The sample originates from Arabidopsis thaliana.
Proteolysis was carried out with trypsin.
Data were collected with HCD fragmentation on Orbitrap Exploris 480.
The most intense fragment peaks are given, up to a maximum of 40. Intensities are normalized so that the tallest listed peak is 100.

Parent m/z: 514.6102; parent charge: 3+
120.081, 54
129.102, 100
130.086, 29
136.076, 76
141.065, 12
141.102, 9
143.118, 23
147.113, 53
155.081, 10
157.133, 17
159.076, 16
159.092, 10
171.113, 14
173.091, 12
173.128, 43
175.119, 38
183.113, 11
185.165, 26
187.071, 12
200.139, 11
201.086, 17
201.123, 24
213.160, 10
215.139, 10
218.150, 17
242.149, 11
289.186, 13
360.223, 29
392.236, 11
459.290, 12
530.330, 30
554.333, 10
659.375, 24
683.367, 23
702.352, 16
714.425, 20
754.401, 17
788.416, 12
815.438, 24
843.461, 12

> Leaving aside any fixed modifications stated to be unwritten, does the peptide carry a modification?
No, none.

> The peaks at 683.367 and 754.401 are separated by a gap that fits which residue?
The difference is 71.034, which corresponds to alanine (A), residue mass 71.037.

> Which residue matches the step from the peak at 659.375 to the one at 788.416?
Taking the difference yields 129.041, in agreement with glutamate (E), residue mass 129.043.

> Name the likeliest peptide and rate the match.
ADAKPSLAEEAVAAAK (very strong, 99%)

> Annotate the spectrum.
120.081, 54 ?
129.102, 100 y1-H2O
130.086, 29 y1-NH3
136.076, 76 ?
141.065, 12 ?
141.102, 9 ?
143.118, 23 ?
147.113, 53 y1
155.081, 10 ?
157.133, 17 ?
159.076, 16 a2
159.092, 10 ?
171.113, 14 ?
173.091, 12 ?
173.128, 43 ?
175.119, 38 ?
183.113, 11 ?
185.165, 26 ?
187.071, 12 b2
200.139, 11 y2-H2O
201.086, 17 ?
201.123, 24 y2-NH3
213.160, 10 ?
215.139, 10 ?
218.150, 17 y2
242.149, 11 int AVA
289.186, 13 y3
360.223, 29 y4
392.236, 11 ?
459.290, 12 y5
530.330, 30 y6
554.333, 10 ?
659.375, 24 y7
683.367, 23 b7
702.352, 16 ?
714.425, 20 ?
754.401, 17 b8
788.416, 12 y8
815.438, 24 ?
843.461, 12 ?